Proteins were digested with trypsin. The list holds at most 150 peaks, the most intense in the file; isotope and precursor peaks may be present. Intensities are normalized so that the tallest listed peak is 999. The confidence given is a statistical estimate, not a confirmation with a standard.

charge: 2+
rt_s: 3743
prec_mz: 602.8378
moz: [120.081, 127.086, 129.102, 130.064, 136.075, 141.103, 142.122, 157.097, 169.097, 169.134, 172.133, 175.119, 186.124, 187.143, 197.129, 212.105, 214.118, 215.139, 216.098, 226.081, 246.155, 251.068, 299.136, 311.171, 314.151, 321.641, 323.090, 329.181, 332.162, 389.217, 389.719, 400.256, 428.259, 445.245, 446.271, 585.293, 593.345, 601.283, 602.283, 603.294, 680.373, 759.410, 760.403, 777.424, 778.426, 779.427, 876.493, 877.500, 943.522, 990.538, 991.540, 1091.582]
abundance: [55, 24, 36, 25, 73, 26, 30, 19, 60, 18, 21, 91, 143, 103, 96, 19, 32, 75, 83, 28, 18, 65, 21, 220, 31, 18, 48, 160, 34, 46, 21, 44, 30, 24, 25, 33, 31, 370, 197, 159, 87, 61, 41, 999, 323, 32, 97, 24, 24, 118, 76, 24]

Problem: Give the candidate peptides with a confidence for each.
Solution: LTNVPSFLSAR 99%

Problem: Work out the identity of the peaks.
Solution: 120.081 (imm F), 175.119 (y1), 186.124 (internal-NV-CO), 187.143 (a2), 197.129 (b2-H2O), 214.118 (internal-NV), 215.139 (b2), 216.098 (internal-TN), 246.155 (y2), 311.171 (b3-H2O), 314.151 (internal-PSF-H2O), 329.181 (b3), 332.162 (internal-PSF), 389.217 (y7²⁺), 389.719 (y7²⁺ iso1), 428.259 (y4-H2O), 445.245 (internal-PSFL), 446.271 (y4), 593.345 (y5), 680.373 (y6), 759.410 (b7), 760.403 (y7-NH3), 777.424 (y7), 778.426 (y7 iso1), 779.427 (y7 iso2), 876.493 (y8), 877.500 (y8 iso1), 990.538 (y9), 991.540 (y9 iso1), 1091.582 (y10)

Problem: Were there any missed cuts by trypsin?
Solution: None were missed.

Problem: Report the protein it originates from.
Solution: Hydroxyproline-2-epimerase (GCM10007049_23820, A0A918Q193, Echinicola pacifica), residues 139 to 149.

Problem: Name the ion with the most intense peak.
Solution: Assignment for m/z 777.424: y7, i.e. the last 7 residues (PSFLSAR), charge 1+.